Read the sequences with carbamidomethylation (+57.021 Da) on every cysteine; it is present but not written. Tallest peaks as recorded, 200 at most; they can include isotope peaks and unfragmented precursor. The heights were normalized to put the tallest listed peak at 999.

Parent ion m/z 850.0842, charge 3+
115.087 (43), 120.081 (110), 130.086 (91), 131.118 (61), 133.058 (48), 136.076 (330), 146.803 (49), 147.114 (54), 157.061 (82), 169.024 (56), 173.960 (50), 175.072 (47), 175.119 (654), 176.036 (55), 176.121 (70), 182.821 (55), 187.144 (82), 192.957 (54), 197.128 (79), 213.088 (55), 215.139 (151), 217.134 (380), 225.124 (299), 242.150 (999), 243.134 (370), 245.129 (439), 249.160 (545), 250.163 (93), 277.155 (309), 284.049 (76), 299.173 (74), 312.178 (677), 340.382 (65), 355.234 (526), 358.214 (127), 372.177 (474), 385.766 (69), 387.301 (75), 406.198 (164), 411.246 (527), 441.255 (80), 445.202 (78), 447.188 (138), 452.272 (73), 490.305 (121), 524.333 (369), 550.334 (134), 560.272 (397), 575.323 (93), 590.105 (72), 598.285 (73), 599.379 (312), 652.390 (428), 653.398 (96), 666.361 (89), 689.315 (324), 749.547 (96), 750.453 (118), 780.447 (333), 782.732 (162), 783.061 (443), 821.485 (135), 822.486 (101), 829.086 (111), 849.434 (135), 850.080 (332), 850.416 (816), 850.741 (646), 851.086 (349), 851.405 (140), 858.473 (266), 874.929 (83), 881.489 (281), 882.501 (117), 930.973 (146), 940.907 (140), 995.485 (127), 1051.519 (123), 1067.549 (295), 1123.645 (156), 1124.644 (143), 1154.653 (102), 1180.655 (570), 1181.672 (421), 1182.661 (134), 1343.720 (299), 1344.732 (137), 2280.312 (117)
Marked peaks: y1+ 175.119 | y2+ 312.178 | y3+ 411.246 | y4+ 524.333 | y5+ 652.390 | y6+ 780.447 | y7+ 881.489 | y7++ 441.255 | y17++ 1051.519 | y19+++ 782.732 | b4+ 447.188 | b5+ 560.272 | b6+ 689.315 | a2+ 175.072 | p+++ 850.080 | internal PFL 358.214 | immonium F 120.081 | y1+ iso1 176.121 | y5+ iso1 653.398 | y19+++ iso1 783.061 | p+++ iso1 850.416
Top candidate: SDPFLEIFRM[+15.9949]NDDATQQLVHR
Estimated confidence: 0.99
Alternatives: none found
Modified residues: oxidation on M10; Calculated monoisotopic mass: 2547.2176 Da; Mass error: +5.2 ppm; Matched intensity: 34%; Bonds covered: 11 of 20; Protein match: Copine-4 (CPNE4, Q96A23); Residues: 175-195; Species: Homo sapiens

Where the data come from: Derived from Homo sapiens. The proteins had been digested by trypsin. Spectra were acquired by HCD fragmentation.